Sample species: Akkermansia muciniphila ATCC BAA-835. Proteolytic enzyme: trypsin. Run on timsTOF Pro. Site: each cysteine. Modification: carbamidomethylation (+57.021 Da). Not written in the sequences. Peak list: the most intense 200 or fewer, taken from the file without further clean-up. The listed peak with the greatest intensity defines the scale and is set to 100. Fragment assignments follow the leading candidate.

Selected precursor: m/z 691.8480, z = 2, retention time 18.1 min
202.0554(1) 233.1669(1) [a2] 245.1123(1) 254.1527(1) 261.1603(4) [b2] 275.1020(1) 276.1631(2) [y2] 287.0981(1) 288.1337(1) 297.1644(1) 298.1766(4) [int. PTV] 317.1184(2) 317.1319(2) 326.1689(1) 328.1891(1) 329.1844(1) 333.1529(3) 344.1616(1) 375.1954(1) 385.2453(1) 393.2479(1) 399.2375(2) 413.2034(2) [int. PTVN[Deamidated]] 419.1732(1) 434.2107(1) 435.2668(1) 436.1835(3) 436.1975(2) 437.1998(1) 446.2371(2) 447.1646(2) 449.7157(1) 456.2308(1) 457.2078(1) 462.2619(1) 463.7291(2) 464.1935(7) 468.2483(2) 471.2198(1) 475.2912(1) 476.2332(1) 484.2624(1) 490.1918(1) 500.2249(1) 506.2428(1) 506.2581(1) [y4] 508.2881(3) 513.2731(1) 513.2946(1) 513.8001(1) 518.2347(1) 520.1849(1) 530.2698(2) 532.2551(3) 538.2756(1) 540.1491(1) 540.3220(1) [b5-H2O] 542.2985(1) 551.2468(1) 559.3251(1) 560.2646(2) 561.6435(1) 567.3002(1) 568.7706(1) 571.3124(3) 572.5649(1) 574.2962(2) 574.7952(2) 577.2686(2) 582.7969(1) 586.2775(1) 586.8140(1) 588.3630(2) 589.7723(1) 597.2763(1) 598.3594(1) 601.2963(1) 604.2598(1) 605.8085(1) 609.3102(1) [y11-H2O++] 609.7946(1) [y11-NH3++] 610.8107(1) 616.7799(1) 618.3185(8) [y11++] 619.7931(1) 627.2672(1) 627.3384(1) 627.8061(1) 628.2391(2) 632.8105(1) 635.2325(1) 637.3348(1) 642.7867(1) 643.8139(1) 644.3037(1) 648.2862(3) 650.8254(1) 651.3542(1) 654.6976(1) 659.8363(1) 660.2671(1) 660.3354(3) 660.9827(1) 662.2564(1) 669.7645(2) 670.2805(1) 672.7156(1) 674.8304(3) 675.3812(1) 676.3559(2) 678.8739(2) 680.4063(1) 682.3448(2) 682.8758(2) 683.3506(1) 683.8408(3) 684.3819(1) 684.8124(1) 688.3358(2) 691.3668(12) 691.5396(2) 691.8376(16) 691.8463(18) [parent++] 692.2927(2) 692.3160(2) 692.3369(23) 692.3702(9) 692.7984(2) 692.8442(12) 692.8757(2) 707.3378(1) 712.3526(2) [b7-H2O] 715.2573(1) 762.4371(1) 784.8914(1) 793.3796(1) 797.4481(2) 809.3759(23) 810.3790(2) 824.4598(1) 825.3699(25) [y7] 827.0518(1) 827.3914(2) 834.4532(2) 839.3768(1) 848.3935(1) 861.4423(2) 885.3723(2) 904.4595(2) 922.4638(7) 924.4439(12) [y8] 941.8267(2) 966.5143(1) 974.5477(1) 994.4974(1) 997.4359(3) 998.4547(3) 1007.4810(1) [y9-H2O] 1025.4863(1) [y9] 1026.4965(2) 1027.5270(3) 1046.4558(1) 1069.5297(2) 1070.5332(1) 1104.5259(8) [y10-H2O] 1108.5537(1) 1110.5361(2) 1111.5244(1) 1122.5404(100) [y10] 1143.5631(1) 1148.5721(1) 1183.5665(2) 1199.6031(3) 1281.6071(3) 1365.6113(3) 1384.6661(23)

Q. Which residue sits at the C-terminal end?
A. Arginine (R)

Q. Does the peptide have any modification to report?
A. Yes, it carries deamidation on N6.

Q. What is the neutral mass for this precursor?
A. By the relation M = (m/z − 1.00728) × 2, M is 1381.681 Da.

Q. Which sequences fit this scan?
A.
1. FLPTVN[Deamidated]GFTETR, probability 0.90

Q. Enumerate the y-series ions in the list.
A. y2, y4, y7, y8, y9, y10 and y11.